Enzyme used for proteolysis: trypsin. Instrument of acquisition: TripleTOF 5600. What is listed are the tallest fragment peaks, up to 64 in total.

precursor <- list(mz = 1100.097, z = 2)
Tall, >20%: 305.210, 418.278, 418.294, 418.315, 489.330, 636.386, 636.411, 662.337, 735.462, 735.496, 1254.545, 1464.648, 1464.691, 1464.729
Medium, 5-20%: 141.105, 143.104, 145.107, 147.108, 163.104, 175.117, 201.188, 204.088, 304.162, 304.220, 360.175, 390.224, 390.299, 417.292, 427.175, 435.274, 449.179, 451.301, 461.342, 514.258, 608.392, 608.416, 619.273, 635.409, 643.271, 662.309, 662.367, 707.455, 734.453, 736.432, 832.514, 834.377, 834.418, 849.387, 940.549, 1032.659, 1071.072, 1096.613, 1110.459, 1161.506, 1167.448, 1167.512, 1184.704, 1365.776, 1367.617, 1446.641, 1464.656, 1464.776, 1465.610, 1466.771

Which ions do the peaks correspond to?
175.117 is y1 +R; 304.162 is y2 +E; 662.337 is y5 +NMI; 834.377 is y7 +GD; 1167.512 is y10 +GFE; 1254.545 is y11 +S; 1367.617 is y12 +I; 1464.691 is y13 +P; 418.294 is b1 +(itraq8)-I; 489.330 is b2 +A; 636.411 is b3 +F; 735.462 is b4 +V; 832.514 is b5 +P; 1032.659 is b7 +IS; 1365.776 is b10 +GFE; 619.273 is y11-NH3^2; 1446.641 is y13-H2O; 390.299 is a1; 461.342 is a2; 608.416 is a3

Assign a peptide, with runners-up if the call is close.
1) (itraq8)-IAFVPISGFEGDNMIER (99%)